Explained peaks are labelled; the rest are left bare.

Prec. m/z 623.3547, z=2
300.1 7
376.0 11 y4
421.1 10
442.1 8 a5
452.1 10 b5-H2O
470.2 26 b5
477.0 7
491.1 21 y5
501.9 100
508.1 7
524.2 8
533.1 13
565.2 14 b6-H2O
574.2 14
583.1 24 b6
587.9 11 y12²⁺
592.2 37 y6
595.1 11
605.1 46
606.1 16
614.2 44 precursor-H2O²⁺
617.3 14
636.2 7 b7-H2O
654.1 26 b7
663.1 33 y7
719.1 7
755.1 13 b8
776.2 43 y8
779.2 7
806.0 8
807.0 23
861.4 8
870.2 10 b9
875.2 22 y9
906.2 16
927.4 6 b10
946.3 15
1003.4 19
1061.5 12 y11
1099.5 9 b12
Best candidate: AISVVIATDGATK - 99%
Explained intensity: 52%; Bond coverage: 10 of 12; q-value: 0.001; Precursor neutral mass: 1244.695 Da; Residues whose order the peaks leave open: S3-V4, A11-T12

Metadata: The digesting enzyme was trypsin. The mass spectrometer used was Orbitrap Fusion Lumos, with CID as the fragmentation method. Fragment masses are of low resolution, good to about 0.5 m/z.